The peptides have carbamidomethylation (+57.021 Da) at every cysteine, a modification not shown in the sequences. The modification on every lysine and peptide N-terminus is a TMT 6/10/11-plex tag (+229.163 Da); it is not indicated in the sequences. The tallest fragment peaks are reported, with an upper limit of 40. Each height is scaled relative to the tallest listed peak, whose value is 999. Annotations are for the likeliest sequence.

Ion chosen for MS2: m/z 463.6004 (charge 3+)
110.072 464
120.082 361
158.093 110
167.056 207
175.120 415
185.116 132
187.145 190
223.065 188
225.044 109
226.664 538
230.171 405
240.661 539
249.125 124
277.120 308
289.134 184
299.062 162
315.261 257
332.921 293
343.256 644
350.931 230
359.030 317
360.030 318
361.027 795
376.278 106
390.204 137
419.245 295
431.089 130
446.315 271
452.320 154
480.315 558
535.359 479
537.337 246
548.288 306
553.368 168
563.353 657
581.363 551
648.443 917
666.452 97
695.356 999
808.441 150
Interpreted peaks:
- 110.072: immonium H
- 120.082: immonium F
- 158.093: y1-NH3
- 175.120: y1
- 230.171: cleaved tag
- 240.661: b2^2
- 249.125: internal FE-CO
- 277.120: internal FE
- 289.134: y2-NH3
- 315.261: a1
- 343.256: b1
- 390.204: internal IFE
- 419.245: y3
- 452.320: a2
- 480.315: b2
- 548.288: y4
- 553.368: a3
- 563.353: b3-H2O
- 581.363: b3
- 695.356: y5
- 808.441: y6
Peptide matches:
1. LHTIFELMR: firm, 99%
Mods: only the fixed ones | Molecular formula: C61[13C]4H106N15[15N]O15S | Calculated monoisotopic mass: 1387.7849 Da | Error: -4.0 ppm | Share of listed intensity explained: 58% | Backbone bonds with an ion: 7 of 8 | Order taken from the database: L7-M8

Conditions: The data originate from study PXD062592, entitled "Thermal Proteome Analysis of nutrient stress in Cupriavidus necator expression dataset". Organism: Cupriavidus necator H16. Experimental condition: strain: H16; material: cells. Enzymatic digestion was performed using trypsin. Spectrometer: Q Exactive. These are deconvoluted peaks, so an ion of higher charge, the precursor included, can appear at its 1+ m/z.